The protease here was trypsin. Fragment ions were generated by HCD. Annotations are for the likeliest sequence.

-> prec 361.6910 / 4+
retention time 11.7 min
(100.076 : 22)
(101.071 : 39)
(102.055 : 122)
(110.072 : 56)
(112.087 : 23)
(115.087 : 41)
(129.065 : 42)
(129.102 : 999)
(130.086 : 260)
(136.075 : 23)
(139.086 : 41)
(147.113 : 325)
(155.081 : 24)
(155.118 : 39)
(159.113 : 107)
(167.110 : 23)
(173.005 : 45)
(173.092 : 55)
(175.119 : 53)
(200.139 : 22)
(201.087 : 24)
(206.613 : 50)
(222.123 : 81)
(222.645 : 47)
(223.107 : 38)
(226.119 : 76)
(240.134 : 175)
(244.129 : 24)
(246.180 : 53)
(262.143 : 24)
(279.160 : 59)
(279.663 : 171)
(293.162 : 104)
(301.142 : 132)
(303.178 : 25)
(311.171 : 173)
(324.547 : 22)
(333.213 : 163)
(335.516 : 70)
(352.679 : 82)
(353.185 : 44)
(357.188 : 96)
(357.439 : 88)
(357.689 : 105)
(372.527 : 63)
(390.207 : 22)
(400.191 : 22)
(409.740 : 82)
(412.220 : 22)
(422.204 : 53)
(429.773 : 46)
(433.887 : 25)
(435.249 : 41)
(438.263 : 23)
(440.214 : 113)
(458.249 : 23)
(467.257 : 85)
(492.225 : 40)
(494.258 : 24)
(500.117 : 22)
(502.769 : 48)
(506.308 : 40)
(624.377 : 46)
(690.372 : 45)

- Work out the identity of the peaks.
  147.113 is y1 +K; 246.180 is y2 +V; 333.213 is y3 +S; 167.110 is y3++; 690.372 is y6 +NDK; 409.740 is y7++ +K; 467.257 is y8++ +D; 502.769 is y9++ +A; 335.516 is y9+++; 240.134 is b2 +[Gln->pyro-Glu]-QK; 311.171 is b3 +A; 440.214 is b4 +E; 492.225 is b9++; 400.191 is b11+++ +KS; 129.102 is y1-H2O; 130.086 is y1-NH3; 222.645 is y4-NH3++; 279.663 is y5-H2O++; 458.249 is y8-H2O++; 494.258 is y9-NH3++; 222.123 is b2-H2O; 223.107 is b2-NH3; 293.162 is b3-H2O; 422.204 is b4-H2O; 412.220 is a4; 357.188 is precursor-H2O++++; 357.439 is precursor-NH3++++; 173.092 is AE-CO internal; 200.139 is KA internal; 201.087 is AE internal; 244.129 is DK internal; 101.071 is immonium Q; 102.055 is immonium E; 357.689 is precursor-NH3++++ M+1

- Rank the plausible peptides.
  [Gln->pyro-Glu]-QKAEADKNDKSVK
Assignment confidence: very strong

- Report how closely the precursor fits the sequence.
  Taking 361.6914 as the calculated m/z, the error equals -1.1 ppm.

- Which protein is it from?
  Heat shock protein HSP 90-alpha (HSP90AA1, P07900), residues 648 to 660.

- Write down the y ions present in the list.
  y1, y2, y3, y6, y7, y8 and y9.